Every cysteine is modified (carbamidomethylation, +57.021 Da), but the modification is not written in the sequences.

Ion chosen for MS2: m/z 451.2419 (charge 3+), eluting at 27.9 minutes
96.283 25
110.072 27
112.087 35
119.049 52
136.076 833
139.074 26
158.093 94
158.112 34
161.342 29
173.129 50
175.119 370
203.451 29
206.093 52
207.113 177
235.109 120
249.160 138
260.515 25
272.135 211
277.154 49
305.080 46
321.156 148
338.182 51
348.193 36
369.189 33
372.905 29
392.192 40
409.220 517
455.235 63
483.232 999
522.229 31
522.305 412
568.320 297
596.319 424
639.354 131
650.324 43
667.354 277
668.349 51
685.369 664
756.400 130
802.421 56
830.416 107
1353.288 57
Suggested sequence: RDPNLAYIAYR (99%)
Theoretical neutral mass: 1350.7044 Da
Explained intensity: 92%
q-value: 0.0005
Taxon: Sordaria macrospora
Measured neutral mass: 1350.704 Da
Order not fixed by the main ion series: R1-D2
Marked peaks: 483.23: b4; 136.08: Imm-Y; 685.37: y5; 409.22: y3; 596.32: b5; 522.31: y4; 175.12: y1; 568.32: a5; 667.35: b6; 272.14: b2; 207.11: int. AY-CO; 321.16: y2-NH3; 249.16: int. YI-CO; 639.35: a6; 756.40: y6; 235.11: int. AY; 830.42: b7; 158.09: y1-NH3; 455.24: a4; 802.42: a7; 338.18: y2; 277.15: int. YI; 650.32: b6-NH3; 392.19: y3-NH3; 348.19: int. LAY; 112.09: Imm-R-NH3; 369.19: b3

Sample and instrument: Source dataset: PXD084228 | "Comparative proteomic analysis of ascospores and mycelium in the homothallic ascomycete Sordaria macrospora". The analysed material came from Sordaria macrospora. Sample conditions: genotype: wild type; medium: SWG medium. The protease here was trypsin. Spectra were recorded on Q Exactive HF using HCD fragmentation.